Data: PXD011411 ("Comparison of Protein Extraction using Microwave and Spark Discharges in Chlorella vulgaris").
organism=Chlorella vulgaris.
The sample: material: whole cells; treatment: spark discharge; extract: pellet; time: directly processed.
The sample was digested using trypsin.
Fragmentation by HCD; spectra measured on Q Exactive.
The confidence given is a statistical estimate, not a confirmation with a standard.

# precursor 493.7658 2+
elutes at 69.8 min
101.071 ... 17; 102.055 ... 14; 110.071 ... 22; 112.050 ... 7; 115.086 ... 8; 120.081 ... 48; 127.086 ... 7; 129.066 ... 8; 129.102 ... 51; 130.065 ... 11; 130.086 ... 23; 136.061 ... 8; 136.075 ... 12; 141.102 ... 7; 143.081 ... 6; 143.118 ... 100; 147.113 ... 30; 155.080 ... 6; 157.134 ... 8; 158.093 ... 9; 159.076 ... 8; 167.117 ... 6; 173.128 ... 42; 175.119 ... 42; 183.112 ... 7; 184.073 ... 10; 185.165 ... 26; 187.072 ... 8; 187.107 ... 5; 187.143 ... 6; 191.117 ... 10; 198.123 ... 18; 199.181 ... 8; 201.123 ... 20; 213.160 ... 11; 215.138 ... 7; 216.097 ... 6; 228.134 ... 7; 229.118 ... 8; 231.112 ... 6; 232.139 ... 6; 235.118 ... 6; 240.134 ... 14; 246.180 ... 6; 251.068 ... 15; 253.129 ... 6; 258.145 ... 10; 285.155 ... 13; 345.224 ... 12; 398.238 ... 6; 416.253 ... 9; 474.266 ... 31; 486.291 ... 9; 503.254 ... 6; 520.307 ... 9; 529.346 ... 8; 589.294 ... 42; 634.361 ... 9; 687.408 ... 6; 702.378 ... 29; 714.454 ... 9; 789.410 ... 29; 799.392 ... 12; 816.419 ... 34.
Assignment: [+57.0215]-INIDEIGR (confidence 0.90)
Molecular formula: C41H71N13O15
Error: -2.2 ppm
Matched intensity: 35%
Backbone bonds with an ion: 7 of 7
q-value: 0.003
Protein: ATP synthase subunit alpha (atp1, A0A650ANL6)
Species: Chlorella vulgaris
Measured neutral mass: 985.517 Da
Residues the ladder does not order: none
Peak labels:
* 102.06 = immonium E
* 143.12 = a1
* 158.09 = y1-NH3
* 175.12 = y1
* 232.14 = y2
* 285.16 = b2
* 345.22 = y3
* 398.24 = b3
* 474.27 = y4
* 589.29 = y5
* 702.38 = y6
* 799.39 = y7-NH3
* 816.42 = y7